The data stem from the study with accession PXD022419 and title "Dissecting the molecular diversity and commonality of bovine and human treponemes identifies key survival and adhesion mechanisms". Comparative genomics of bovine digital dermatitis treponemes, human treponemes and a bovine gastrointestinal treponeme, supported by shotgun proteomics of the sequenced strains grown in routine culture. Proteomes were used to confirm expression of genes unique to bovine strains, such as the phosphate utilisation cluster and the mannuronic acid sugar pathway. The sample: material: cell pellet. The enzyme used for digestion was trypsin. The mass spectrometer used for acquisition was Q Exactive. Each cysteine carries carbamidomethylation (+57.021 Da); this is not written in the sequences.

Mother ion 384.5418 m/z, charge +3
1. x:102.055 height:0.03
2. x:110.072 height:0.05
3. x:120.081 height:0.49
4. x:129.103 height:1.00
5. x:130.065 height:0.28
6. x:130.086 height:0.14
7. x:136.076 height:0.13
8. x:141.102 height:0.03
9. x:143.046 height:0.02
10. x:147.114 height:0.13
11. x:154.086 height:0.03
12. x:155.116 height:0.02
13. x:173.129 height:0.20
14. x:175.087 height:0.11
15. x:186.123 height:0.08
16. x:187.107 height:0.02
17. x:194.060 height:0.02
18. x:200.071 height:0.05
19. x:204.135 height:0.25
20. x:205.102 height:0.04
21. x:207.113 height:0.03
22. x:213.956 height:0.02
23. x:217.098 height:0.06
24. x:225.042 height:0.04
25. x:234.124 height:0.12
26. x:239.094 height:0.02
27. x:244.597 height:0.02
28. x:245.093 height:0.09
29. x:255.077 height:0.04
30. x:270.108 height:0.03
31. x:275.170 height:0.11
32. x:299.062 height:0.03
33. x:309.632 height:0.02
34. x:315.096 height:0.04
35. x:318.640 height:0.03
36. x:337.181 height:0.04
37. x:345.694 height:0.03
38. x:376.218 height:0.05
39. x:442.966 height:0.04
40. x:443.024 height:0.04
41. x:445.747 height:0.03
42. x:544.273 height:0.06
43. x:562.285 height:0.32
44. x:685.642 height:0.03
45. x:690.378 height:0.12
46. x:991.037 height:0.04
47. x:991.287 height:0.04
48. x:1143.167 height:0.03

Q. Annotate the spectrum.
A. 147.114 y1, 204.135 y2, 275.170 y3, 376.218 y4, 562.285 y6, 690.378 y7, 345.694 y7²⁺, 445.747 y9²⁺, 129.103 y1-H2O, 130.086 y1-NH3, 186.123 y2-H2O, 187.107 y2-NH3, 544.273 y6-H2O, 337.181 y7-NH3²⁺, 245.093 b2-NH3, 234.124 a2, 102.055 Imm-E, 120.081 Imm-F

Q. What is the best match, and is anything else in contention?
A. NFSLKGETAGK - confident

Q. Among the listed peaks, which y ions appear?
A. y1, y2, y3, y4, y6, y7 and y9.